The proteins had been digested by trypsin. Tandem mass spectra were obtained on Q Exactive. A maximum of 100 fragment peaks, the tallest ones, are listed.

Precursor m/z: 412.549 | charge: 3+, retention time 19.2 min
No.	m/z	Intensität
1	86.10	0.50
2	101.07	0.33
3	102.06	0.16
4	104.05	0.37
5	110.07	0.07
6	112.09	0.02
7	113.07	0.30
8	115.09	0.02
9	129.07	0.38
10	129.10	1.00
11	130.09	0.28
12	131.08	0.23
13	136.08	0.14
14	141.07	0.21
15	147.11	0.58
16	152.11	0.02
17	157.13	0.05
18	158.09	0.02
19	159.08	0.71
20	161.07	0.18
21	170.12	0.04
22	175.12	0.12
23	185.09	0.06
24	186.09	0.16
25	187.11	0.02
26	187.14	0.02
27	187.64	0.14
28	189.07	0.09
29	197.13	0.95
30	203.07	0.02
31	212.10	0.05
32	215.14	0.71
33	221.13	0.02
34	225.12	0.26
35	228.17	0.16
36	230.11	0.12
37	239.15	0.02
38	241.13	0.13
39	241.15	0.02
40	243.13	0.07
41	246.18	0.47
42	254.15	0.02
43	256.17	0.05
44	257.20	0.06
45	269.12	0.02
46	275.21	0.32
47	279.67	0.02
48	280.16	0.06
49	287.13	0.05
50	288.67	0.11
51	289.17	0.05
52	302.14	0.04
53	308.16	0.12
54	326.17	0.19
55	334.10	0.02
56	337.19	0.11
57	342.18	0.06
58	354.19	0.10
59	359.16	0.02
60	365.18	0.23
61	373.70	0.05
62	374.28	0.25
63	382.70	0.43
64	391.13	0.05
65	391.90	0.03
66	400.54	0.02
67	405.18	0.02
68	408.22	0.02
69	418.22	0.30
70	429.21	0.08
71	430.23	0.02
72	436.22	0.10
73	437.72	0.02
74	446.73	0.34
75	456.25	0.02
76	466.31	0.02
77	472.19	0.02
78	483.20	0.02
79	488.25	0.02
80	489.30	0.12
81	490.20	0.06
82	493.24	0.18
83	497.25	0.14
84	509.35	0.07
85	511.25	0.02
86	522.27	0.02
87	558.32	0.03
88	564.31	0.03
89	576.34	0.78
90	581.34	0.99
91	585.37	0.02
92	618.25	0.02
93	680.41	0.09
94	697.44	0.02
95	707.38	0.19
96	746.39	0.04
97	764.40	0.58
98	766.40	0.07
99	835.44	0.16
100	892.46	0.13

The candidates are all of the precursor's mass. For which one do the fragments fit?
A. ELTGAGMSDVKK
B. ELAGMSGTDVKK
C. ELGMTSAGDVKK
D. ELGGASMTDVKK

It's A: ELTGAGMSDVKK. How many b and y ions does each candidate match? 16 for A, 7 for B, 7 for C and 7 for D.

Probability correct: 99%
Peak assignments:
* 129.10 = y(1)-H2O
* 576.34 = y(5)
* 159.08 = internal TG
* 215.14 = a(2)
* 764.40 = y(7)
* 147.11 = y(1)
* 86.10 = immonium L/I
* 382.70 = y(7)++
* 129.07 = internal GA
* 104.05 = immonium M
* 446.73 = y(9)++
* 101.07 = internal GA-CO
* 275.21 = y(2)
* 418.22 = y(8)++
* 130.09 = y(1)-NH3
* 225.12 = b(2)-H2O
* 374.28 = y(3)
* 131.08 = internal TG-CO
* 141.07 = internal TG-H2O
* 326.17 = b(3)-H2O
* 707.38 = y(6)
* 161.07 = internal GM-CO
* 228.17 = internal VK
* 835.44 = y(8)
* 186.09 = internal GAG
* 102.06 = a(1)
* 187.64 = y(3)++
* 892.46 = y(9)
* 230.11 = internal TGA
* 489.30 = y(4)
* 288.67 = y(5)++
* 354.19 = y(6)++
* 189.07 = internal GM
* 243.13 = b(2)
* 257.20 = y(2)-H2O
* 287.13 = internal TGAG
* 391.13 = internal GMSD
* 212.10 = internal TGA-H2O
* 373.70 = y(7)-H2O++
* 302.14 = internal SDV
* 746.39 = y(7)-H2O
* 558.32 = y(5)-H2O
* 203.07 = internal SD
* 488.25 = y(10)-H2O++
* 437.72 = y(9)-H2O++
* 279.67 = y(5)-H2O++
* 511.25 = b(6)-H2O
* 430.23 = internal SDVK